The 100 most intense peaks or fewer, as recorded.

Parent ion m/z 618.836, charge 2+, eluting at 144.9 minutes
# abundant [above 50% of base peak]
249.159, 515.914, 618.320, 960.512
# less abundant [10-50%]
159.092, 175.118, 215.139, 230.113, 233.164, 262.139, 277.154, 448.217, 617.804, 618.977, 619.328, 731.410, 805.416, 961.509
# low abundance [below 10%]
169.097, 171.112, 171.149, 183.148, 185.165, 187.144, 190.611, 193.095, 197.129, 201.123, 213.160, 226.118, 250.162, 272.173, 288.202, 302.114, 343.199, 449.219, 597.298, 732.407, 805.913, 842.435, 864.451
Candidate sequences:
  YLTQLGLWDK (prob. 0.90)
Elemental formula: C59H89N13O16
Backbone bonds with an ion: 4 of 9
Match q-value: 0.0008
Protein match: Probable ATP-binding component of ABC transporter (PA2812, Q9I031)
Protein positions: 120-129
Order not shown by the fragments: Y1-L2, T3-Q4, L5-L7, D9-K10
Interpreted peaks:
159.092	imm W
171.112	internal LG
187.144	internal LT-CO
197.129	internal LT-H2O
215.139	internal LT
230.113	internal TQ
249.159	a(2)
250.162	a(2) M+1
262.139	y(2)
277.154	b(2)
302.114	internal WD
343.199	internal LTQ
448.217	y(3)
449.219	y(3) M+1
731.410	y(6)
842.435	y(7)-NH3
960.512	y(8)
961.509	y(8) M+1

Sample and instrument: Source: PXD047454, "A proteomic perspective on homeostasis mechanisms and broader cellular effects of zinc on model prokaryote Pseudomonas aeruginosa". The sample material stems from Pseudomonas aeruginosa PAO1. Conditions of this sample: material: cells; medium: M9 minimal medium; time: 16 h (mid-log phase). The digestion used trypsin. Data were collected on Q Exactive.